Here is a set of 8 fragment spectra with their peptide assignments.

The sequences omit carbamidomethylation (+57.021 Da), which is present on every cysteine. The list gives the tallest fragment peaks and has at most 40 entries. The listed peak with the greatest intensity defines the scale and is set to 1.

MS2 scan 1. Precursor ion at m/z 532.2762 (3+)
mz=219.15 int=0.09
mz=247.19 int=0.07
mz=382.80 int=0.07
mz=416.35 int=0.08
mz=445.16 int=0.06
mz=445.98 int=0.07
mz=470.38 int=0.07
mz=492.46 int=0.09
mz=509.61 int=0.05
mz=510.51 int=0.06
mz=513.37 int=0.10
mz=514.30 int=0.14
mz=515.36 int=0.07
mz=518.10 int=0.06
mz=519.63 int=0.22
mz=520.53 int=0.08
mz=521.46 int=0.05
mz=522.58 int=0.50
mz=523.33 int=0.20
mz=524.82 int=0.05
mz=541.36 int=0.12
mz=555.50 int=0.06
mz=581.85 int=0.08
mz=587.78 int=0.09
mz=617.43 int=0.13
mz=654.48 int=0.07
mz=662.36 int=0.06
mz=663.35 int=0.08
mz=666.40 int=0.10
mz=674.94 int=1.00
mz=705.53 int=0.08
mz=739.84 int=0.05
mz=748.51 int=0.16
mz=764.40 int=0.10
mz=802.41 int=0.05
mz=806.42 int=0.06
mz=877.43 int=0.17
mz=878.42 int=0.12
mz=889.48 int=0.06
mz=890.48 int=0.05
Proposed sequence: VFDANRQPMYVVR
Confidence: very strong, 99%
Monoisotopic mass: 1593.8086 Da
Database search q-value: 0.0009
Precursor neutral mass: 1593.807 Da
Order taken from the database: R6-Q7, P8-R13
Peak assignments:
a2 219.15
b2 247.19
y6(2+) 382.80
b7(2+) 416.35
y8(2+) 524.82
y9(2+) 581.85
y10(2+) 617.43
y11(2+) 674.94
y12(2+) 748.51
y6 764.40

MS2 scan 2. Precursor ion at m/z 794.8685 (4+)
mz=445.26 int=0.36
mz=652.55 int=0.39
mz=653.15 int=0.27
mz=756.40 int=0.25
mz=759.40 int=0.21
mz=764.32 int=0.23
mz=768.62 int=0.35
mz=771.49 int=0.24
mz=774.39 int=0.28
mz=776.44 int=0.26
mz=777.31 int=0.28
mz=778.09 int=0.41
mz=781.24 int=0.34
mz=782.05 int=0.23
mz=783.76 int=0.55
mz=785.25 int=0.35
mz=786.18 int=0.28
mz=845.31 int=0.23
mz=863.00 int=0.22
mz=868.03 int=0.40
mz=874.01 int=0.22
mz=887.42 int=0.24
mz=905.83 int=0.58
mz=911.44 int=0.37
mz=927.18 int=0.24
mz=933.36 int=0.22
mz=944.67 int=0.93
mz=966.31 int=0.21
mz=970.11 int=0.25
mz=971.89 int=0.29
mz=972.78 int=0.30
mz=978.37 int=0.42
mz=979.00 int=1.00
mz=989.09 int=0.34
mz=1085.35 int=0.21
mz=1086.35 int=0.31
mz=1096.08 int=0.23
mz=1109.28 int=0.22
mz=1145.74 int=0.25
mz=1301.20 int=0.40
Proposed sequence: LEFAHNYGITCFDSEYDQVIESIVGNR
Confidence: strong, 90%
Monoisotopic mass: 3175.4557 Da
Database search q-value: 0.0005
Precursor neutral mass: 3175.445 Da
Order taken from the database: L1-E2, F3-D13, S14-Q18, E21-I23, V24-R27
Peak assignments:
y4 445.26
y7-H2O 756.40
y7 774.39
b13(2+) 785.25
y8 887.42
y16-H2O(2+) 927.18
y25(3+) 979.00
b18(2+) 1096.08
b19(2+) 1145.74
b22-H2O(2+) 1301.20

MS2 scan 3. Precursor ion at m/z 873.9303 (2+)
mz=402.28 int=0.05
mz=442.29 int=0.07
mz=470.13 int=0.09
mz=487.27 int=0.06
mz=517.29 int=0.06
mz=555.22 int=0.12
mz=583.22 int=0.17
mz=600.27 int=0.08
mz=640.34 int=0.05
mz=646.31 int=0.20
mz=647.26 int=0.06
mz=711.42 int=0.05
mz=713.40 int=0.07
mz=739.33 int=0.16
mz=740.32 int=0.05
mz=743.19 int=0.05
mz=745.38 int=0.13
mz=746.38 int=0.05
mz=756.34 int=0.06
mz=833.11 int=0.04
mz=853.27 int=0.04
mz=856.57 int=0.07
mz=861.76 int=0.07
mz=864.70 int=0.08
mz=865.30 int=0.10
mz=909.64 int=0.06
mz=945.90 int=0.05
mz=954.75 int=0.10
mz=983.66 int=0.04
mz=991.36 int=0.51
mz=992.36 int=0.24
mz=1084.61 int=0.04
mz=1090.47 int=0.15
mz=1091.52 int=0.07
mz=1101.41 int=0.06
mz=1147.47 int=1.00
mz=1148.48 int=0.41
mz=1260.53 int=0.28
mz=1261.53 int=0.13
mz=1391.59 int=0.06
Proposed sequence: LGANMIGVDMVEDNIR
Confidence: very strong, 99%
Monoisotopic mass: 1745.8440 Da
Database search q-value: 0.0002
Precursor neutral mass: 1745.846 Da
Order taken from the database: L1-N4, D9-M10, N14-R16
Peak assignments:
y3 402.28
b5-NH3 470.13
b5 487.27
y4 517.29
b6-NH3 583.22
b6 600.27
b7-NH3 640.34
y5 646.31
y5 isotope 647.26
b8-NH3 739.33
b8-NH3 isotope 740.32
y6 745.38
y6 isotope 746.38
b8 756.34
b9-H2O 853.27
prec-H2O(2+) 864.70
y8 991.36
y8 isotope 992.36
b11-NH3 1084.61
y9 1090.47
y9 isotope 1091.52
b11 1101.41
y10 1147.47
y10 isotope 1148.48
y11 1260.53
y11 isotope 1261.53
y12 1391.59

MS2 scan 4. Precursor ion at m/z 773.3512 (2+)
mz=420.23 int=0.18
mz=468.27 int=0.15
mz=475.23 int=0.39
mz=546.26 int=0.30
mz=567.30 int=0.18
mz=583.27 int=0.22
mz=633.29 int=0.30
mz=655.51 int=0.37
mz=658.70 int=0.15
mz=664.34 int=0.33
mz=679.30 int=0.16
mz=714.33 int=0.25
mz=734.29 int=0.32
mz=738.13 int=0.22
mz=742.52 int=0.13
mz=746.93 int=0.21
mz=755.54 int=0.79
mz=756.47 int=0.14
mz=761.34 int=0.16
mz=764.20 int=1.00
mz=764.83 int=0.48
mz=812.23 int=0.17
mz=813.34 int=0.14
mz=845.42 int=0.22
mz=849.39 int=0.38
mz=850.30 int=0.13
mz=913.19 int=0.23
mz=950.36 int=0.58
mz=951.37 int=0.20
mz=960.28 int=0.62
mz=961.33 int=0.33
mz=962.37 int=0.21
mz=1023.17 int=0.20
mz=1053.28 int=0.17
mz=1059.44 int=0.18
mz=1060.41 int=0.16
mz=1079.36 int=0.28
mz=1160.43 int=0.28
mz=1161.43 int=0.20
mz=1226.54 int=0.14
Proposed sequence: AFTFETDTSAWNR
Confidence: very strong, 99%
Monoisotopic mass: 1544.6896 Da
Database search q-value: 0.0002
Precursor neutral mass: 1544.688 Da
Order taken from the database: A1-F2, W11-R13
Peak assignments:
y3 475.23
y4 546.26
y5 633.29
y11(2+) 664.34
b6-H2O 679.30
y6 734.29
prec-H2O(2+) 764.20
b7 812.23
y7 849.39
y7 isotope 850.30
y8 950.36
y8 isotope 951.37
y9 1079.36
y10 1226.54

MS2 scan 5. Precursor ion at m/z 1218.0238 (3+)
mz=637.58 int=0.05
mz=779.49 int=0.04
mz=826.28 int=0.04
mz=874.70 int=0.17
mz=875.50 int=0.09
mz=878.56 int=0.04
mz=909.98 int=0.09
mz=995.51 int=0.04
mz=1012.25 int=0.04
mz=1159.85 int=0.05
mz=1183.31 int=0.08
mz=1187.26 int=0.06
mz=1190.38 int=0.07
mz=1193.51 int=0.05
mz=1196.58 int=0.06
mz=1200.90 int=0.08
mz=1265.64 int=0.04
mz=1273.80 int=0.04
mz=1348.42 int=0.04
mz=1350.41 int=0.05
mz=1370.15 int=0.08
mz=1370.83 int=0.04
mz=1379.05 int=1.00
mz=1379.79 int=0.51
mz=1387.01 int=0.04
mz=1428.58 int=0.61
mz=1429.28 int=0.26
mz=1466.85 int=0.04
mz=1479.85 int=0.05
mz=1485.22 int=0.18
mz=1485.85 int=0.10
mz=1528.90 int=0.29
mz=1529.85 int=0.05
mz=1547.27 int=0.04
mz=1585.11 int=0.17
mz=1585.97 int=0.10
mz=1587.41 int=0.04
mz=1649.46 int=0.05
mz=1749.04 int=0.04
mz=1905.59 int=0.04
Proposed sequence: ELLQLSIVPILNTNDAVAPPPQIDKDLQGVISLK
Confidence: strong, 90%
Monoisotopic mass: 3651.0499 Da
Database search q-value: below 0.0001
Precursor neutral mass: 3651.050 Da
Order taken from the database: E1-Q4, L5-S6, P9-I10, L11-V17, P20-G29, V30-K34
Peak assignments:
b7-H2O 779.49
y15(2+) 826.28
y16(2+) 874.70
b8-H2O 878.56
y17(2+) 909.98
y24(2+) 1273.80
y26-H2O(2+) or y26-NH3(2+) 1370.15
y26(2+) 1379.05
y27(2+) 1428.58
y28(2+) 1485.22
b29(2+) 1547.27
y30(2+) 1585.11

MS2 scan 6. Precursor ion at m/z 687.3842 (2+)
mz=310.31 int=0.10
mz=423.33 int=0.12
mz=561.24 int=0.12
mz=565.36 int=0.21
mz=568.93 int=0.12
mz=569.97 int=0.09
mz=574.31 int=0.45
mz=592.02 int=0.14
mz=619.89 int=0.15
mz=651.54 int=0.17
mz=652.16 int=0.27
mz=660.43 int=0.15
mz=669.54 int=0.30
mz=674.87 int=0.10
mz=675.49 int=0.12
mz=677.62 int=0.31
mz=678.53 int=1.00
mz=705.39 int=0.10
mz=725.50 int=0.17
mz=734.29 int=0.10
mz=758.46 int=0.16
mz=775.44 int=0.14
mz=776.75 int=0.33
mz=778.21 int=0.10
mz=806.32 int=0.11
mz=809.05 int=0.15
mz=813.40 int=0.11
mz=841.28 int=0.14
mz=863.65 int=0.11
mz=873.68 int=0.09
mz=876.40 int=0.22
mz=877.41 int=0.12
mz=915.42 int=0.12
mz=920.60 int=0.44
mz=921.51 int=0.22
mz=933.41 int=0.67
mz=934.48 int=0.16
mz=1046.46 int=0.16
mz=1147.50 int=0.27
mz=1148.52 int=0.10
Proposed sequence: LITIGTDVTDGLR
Confidence: very strong, 99%
Monoisotopic mass: 1372.7562 Da
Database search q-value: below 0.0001
Precursor neutral mass: 1372.754 Da
Order taken from the database: T9-R13
Peak assignments:
b3-H2O 310.31
b4-H2O 423.33
y5 561.24
y11(2+) 574.31
y6 660.43
prec-H2O(2+) 678.53
y7 775.44
b8 813.40
y8 876.40
y8 isotope 877.41
y9-H2O 915.42
y9 933.41
y9 isotope 934.48
y10 1046.46
y11 1147.50
y11 isotope 1148.52

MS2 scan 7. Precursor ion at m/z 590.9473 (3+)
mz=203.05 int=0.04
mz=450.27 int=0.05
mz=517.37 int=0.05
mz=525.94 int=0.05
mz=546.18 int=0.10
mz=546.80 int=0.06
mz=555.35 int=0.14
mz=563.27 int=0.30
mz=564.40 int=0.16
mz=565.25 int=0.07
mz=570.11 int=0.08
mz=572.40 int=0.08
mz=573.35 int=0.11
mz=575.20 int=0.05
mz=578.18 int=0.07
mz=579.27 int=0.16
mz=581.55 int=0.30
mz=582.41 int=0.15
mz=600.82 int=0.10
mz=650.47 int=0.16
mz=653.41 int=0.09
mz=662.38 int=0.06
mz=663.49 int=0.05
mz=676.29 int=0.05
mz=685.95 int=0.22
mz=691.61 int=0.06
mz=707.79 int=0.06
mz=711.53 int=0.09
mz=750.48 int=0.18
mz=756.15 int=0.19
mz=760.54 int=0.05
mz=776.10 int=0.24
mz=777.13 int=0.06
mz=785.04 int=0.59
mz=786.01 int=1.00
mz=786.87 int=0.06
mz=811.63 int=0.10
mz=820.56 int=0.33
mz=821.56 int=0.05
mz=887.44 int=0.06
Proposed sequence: MAFDKDGENTVISESK
Confidence: strong, 90%
Monoisotopic mass: 1769.8142 Da
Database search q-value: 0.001
Precursor neutral mass: 1769.820 Da
Order taken from the database: D4-T10, S13-K16
Peak assignments:
b2 203.05
y4 450.27
y5-NH3 or b10-H2O(2+) 546.18
b10(2+) 555.35
y5 563.27
b5-H2O 575.20
y6 662.38
y13(2+) 711.53
b14-H2O(2+) 760.54
y14-H2O(2+) 776.10
y14(2+) 785.04
y15-H2O(2+) 811.63
y15(2+) 820.56

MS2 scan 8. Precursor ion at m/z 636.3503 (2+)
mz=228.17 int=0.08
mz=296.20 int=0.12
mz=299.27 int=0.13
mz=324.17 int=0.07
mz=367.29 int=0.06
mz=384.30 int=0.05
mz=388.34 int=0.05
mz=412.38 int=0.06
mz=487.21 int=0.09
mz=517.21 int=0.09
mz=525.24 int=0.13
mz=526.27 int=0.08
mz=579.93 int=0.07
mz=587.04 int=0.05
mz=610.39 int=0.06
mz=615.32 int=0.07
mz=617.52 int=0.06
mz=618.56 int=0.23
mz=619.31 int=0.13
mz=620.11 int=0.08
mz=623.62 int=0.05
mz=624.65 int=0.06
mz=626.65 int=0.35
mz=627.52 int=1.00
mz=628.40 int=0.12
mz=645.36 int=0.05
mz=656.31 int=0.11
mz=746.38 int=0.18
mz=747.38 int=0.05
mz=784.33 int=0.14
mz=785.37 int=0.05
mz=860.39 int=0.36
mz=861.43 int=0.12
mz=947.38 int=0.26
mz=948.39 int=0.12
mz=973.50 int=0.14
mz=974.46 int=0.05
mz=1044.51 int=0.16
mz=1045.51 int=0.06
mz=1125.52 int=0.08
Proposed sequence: LNALNTQELQK
Confidence: very strong, 99%
Monoisotopic mass: 1270.6881 Da
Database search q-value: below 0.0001
Precursor neutral mass: 1270.686 Da
Order taken from the database: L9-Q10
Peak assignments:
b2 228.17
b3 299.27
a4 384.30
y3 388.34
b4 412.38
y8(2+) 487.21
y4 517.21
b5 526.27
y10(2+) 579.93
b6-NH3 610.39
prec-H2O(2+) 627.52
y5 645.36
y6 746.38
y6 isotope 747.38
y7 860.39
y7 isotope 861.43
y8 973.50
y8 isotope 974.46
y9 1044.51
y9 isotope 1045.51
b10 1125.52

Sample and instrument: Organism: Magallana gigas. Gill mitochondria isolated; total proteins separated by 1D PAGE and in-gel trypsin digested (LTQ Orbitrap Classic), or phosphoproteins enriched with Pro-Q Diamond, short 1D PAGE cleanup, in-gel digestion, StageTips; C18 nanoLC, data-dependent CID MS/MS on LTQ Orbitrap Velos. Digestion was done with trypsin. MS2 resolution: low (0.5 m/z tolerance).